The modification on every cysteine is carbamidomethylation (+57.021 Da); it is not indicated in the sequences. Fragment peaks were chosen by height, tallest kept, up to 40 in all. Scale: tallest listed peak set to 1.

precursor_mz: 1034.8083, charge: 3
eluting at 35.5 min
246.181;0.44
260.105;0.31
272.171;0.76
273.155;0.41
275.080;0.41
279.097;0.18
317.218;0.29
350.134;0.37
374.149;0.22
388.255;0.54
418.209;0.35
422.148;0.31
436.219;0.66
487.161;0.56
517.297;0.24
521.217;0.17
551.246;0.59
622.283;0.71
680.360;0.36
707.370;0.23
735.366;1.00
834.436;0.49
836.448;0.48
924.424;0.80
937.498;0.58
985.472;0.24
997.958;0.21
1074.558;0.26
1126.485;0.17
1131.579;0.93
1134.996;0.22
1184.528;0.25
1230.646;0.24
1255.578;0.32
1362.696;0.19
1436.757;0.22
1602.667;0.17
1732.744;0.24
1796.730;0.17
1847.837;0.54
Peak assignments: y2 +VK at 246.181, y3 +A at 317.218, y4 +A at 388.255, y5 +E at 517.297, y6 +Y at 680.360, y8 +GV at 836.448, y9 +T at 937.498, y10 +H at 1074.558, y11 +G at 1131.579, y12 +V at 1230.646, y17 at 1847.837, y17 2+ at 924.424, y18 2+ +F at 997.958, y20 2+ +CN at 1134.996, y21 2+ +V at 1184.528, b3 +SGK at 273.155, b4 +Y at 436.219, b5 +D at 551.246, b6 +A at 622.283, b7 +I at 735.366, b8 +V at 834.436, b11 +CNF at 1255.578, y20-NH3 2+ at 1126.485, b4-H2O at 418.209, a7 at 707.370, internal VC at 260.105, internal CN at 275.080, internal YD at 279.097, internal YDA at 350.134, internal VCN at 374.149, internal CNF at 422.148, internal PNCD at 487.161, internal VCNF at 521.217
Leading candidate: SGKYDAIVCNFPNCDMVGHTGVYEAAVK
Probability: 99%
Theoretical neutral mass: 3101.4045 Da; Precursor error: -0.5 ppm; Bond coverage: 18 of 27; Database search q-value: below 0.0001; Protein match: 2,3-bisphosphoglycerate-independent phosphoglycerate mutase (gpmI, B6EHF5); Observed mass: 3101.403 Da; Residues whose order the peaks leave open: S1-K3, C9-N10, P12-M16, G21-V22, V27-K28

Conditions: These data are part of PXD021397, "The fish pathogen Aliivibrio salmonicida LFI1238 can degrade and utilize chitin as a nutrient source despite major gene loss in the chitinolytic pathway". organism=Aliivibrio salmonicida LFI1238. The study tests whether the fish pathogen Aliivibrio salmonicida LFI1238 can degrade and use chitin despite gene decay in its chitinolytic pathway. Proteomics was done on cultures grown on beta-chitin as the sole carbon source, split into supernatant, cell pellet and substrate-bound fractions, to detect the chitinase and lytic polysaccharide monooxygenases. Sample details: strain: LFI1238; medium: minimal medium with 1% beta-chitin as sole carbon source; time: mid-exponential phase. Digestion: trypsin. Instrument: Q Exactive (fragmentation by HCD).